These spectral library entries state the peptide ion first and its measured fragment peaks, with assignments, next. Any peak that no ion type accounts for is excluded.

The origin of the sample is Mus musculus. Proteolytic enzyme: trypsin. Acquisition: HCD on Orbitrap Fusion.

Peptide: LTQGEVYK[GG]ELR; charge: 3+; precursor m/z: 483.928
136.076[36] = immonium Y
158.092[5] = y1-NH3
159.076[5] = internal GE-CO
175.119[31] = y1
186.088[6] = internal QG
187.071[8] = internal GE
187.144[32] = a2
197.128[5] = b2-H2O
212.103[5] = internal TQ-H2O
215.139[18] = b2
230.114[17] = internal TQ
286.140[4] = internal GEV
287.135[6] = internal TQG
288.203[32] = y2
297.120[6] = internal QGE-H2O
315.129[12] = internal QGE
411.727[14] = y5²⁺
416.176[5] = internal TQGE
417.245[44] = y3
461.262[5] = y6²⁺
609.317[37] = y9-H2O²⁺
659.384[68] = y4
822.448[100] = y5
921.515[38] = y6
1050.555[21] = y7
1107.579[72] = y8
Assignment confidence: very strong